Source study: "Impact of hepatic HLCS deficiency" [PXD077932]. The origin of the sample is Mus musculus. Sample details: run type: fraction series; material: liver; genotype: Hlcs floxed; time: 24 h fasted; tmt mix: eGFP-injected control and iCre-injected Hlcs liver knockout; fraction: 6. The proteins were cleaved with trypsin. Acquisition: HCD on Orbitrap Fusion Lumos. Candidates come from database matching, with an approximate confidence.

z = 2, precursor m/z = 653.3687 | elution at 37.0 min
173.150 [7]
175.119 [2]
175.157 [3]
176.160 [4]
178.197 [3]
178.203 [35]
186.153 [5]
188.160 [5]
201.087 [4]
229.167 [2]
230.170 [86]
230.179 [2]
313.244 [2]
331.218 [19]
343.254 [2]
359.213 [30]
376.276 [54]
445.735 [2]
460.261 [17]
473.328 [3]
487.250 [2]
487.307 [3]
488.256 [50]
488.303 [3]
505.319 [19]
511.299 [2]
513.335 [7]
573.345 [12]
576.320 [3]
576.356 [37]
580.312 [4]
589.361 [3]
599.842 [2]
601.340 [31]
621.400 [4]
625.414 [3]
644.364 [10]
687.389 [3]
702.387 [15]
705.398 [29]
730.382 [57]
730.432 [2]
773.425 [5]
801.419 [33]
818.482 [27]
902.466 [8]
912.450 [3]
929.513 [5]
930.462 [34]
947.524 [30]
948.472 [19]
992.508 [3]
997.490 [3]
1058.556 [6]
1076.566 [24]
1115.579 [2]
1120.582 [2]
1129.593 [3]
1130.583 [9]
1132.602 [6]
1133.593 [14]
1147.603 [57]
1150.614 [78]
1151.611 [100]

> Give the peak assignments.
376.28 y(1) +K(tmt)
505.32 y(2) +E
576.36 y(3) +A
705.40 y(4) +E
818.48 y(5) +L
947.52 y(6) +E
359.21 b(1) +(tmt)-E
488.26 b(2) +E
601.34 b(3) +L
730.38 b(4) +E
801.42 b(5) +A
930.46 b(6) +E
487.31 y(2)-H2O
687.39 y(4)-H2O
929.51 y(6)-H2O
912.45 b(6)-H2O
331.22 a(1)
460.26 a(2)
573.35 a(3)
702.39 a(4)
773.43 a(5)
902.47 a(6)
644.36 prec-H2O++
201.09 internal EA
230.17 intact tag

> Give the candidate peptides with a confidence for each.
(tmt)-EELEAEK(tmt)
Estimated confidence: secure, 99%

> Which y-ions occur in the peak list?
y1, y2, y3, y4, y5 and y6.